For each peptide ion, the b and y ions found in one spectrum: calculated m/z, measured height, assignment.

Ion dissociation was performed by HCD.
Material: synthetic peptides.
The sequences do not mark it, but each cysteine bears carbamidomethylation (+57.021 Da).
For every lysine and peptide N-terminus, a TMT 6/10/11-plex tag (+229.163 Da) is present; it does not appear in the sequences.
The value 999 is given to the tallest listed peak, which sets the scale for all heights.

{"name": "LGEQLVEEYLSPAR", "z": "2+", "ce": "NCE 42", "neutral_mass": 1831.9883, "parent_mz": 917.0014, "MZ": [175.119,246.156,343.209,343.254,400.276,430.241,529.318,543.325,657.377,706.388,770.461,835.431,869.529,964.473,998.572,1063.542,1127.615,1176.626,1290.678,1304.684,1403.762,1433.727,1490.749,1658.884], "RelativeIntensity": [869,50,549,619,380,350,719,160,999,539,819,380,420,150,330,160,370,120,120,130,20,40,220,40], "annotation": ["y1","y2","y3","b1","b2","y4","b3","y5","b4","y6","b5","y7","b6","y8","b7","y9","b8","y10","b9","y11","b10","y12","y13","b13"]}

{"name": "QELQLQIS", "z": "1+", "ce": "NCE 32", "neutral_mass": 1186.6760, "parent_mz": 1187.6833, "MZ": [358.229,487.271,600.355,728.414,841.498,969.557,1082.641], "RelativeIntensity": [190,529,430,999,599,979,320], "annotation": ["b1","b2","b3","b4","b5","b6","b7"]}

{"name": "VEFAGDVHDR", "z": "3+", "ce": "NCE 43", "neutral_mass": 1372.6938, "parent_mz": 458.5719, "MZ": [175.119,214.106,263.640,290.146,321.154,329.239,349.664,427.205,458.281,526.273,605.350,641.300,676.387,698.322,733.408,769.359,848.435], "RelativeIntensity": [460,330,30,250,10,380,10,280,999,180,280,40,50,90,40,30,100], "annotation": ["y1","y3²⁺","y4²⁺","y2","y5²⁺","b1","y6²⁺","y3","b2","y4","b3","y5","b4","y6","b5","y7","b6"]}

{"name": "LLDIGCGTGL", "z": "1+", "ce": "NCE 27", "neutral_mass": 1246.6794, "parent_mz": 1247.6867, "MZ": [343.254,456.338,571.365,684.449,741.471,901.501,905.440,958.523,1059.571,1116.592], "RelativeIntensity": [260,260,999,709,190,250,100,160,310,230], "annotation": ["b1","b2","b3","b4","b5","b6","y9","b7","b8","b9"]}

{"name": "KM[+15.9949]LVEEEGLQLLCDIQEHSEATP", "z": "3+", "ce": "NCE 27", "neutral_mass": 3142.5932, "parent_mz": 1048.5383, "MZ": [116.071,217.118,294.218,473.812,538.333,602.854,641.289,667.375,695.886,752.428,816.458,873.000,898.390,929.542,1067.070,1123.612,1187.642,1286.532,1399.616], "RelativeIntensity": [350,200,50,150,100,150,150,250,200,450,999,899,100,649,250,200,100,150,200], "annotation": ["y1","y2","b1²⁺","b4²⁺","b5²⁺","b6²⁺","y6","b7²⁺","b8²⁺","b9²⁺","b10²⁺","b11²⁺","y8","b12²⁺","b14²⁺","b15²⁺","b16²⁺","y11","y12"]}

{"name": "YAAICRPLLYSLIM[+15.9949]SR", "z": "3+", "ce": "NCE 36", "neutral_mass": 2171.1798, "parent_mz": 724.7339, "MZ": [175.119,262.151,393.234,409.186,464.271,482.765,522.270,531.292,535.308,587.834,604.839,635.354,644.376,648.392,682.890,722.387,725.908,769.424,808.422,825.966,854.966,882.508,885.450,890.484,956.025,998.534,999.541,1208.671], "RelativeIntensity": [586,213,320,27,253,932,53,27,639,93,27,40,253,786,27,120,240,773,200,999,67,599,160,146,120,133,160,240], "annotation": ["y1","y2","b1","y3","b2","b6²⁺","y4","b7²⁺","b3","b8²⁺","y10²⁺","y5","b9²⁺","b4","y11²⁺","y6","b10²⁺","b11²⁺","b5","b12²⁺","y14²⁺","b13²⁺","y7","y15²⁺","b14²⁺","y8","b15²⁺","y10"]}

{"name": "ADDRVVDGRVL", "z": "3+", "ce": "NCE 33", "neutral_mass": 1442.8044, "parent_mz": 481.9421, "MZ": [132.102,231.170,301.207,344.185,393.719,416.234,443.253,457.283,500.767,514.796,531.261,559.320,658.388,757.457], "RelativeIntensity": [59,29,29,176,29,911,59,382,382,999,147,118,88,29], "annotation": ["y1","y2","b1","b4²⁺","b5²⁺","b2","b6²⁺","y8²⁺","b7²⁺","y9²⁺","b3","y5","y6","y7"]}

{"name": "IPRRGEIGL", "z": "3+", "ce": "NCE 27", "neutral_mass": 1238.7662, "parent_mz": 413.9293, "MZ": [132.102,189.123,298.708,302.207,343.254,376.758,405.269,449.267,469.790,526.332,554.843], "RelativeIntensity": [793,999,59,118,118,176,88,147,382,88,441], "annotation": ["y1","y2","b3²⁺","y3","b1","b4²⁺","b5²⁺","y8²⁺","b6²⁺","b7²⁺","b8²⁺"]}